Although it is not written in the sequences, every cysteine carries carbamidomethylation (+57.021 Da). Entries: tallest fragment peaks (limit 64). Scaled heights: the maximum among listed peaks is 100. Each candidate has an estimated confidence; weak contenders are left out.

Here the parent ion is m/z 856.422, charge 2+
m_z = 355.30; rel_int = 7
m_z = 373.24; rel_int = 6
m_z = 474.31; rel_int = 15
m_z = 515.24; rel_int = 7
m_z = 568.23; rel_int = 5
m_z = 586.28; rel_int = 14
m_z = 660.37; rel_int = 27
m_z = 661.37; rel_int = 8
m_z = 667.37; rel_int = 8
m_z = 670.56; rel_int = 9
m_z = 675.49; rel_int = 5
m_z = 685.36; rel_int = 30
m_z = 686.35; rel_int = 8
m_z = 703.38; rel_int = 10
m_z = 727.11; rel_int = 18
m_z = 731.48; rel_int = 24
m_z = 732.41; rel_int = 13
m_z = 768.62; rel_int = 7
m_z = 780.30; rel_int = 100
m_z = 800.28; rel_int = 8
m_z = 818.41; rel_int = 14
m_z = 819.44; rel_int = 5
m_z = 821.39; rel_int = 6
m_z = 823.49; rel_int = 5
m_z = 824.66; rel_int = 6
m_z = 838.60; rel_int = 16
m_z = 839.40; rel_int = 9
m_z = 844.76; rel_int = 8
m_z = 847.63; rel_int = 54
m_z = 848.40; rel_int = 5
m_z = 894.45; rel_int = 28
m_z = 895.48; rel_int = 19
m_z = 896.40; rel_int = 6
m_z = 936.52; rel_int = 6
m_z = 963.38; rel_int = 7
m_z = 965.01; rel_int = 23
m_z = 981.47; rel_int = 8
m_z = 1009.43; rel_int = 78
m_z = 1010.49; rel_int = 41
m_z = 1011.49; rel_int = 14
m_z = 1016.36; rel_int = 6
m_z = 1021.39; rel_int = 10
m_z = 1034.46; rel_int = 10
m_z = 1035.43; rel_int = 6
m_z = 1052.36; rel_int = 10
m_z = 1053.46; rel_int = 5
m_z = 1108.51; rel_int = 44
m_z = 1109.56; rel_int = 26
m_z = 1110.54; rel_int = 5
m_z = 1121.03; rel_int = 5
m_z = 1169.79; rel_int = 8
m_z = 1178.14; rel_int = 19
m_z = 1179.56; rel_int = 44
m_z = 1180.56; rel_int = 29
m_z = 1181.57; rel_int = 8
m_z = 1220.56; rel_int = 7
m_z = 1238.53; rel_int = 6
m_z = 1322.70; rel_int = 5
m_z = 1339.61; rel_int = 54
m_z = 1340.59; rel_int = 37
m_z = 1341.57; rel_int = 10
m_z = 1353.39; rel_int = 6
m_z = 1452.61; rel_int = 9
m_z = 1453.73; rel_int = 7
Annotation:
ion	m/z
y_4	474.31
y_5 +W	660.37
y_6 +A	731.48
y_7 +Y	894.45
y_8 +D	1009.43
y_9 +V	1108.51
y_10 +A	1179.56
y_11 +C	1339.61
y_11(2+)	670.56
y_12(2+) +I	727.11
b_4	373.24
b_7 +CAV	703.38
b_8 +D	818.41
b_9 +Y	981.47
b_10 +A	1052.36
b_11 +W	1238.53
y_11-NH3	1322.70
b_4-H2O	355.30
b_5-H2O	515.24
b_6-H2O	586.28
b_7-H2O	685.36
b_8-H2O	800.28
b_9-H2O	963.38
b_10-H2O	1034.46
b_11-H2O	1220.56
b_13 or y_12	1452.61
p-H2O(2+)	847.63
y_5 isotope	661.37
b_7-H2O isotope	686.35
y_6 isotope	732.41
b_8 isotope	819.44
y_7 isotope	895.48
y_8 isotope	1010.49
b_10 isotope	1053.46
y_9 isotope	1109.56
y_10 isotope	1180.56
y_11 isotope	1340.59
Top candidate: TGTICAVDYAWDVLK
Probability: 0.99
Also possible: none in contention
Elemental formula: C77H118N18O24S; Share of listed intensity explained: 70%; Neutral mass: 1710.829 Da; Order taken from the database: T1-T3, D12-K15

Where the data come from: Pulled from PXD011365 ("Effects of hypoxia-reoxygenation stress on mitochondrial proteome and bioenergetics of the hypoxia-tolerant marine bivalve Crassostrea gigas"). Sample organism: Magallana gigas. The sample: material: gill mitochondria; extract: phosphoprotein-enriched mitochondrial proteins. Enzyme: trypsin. MS2 resolution: low (0.5 m/z tolerance).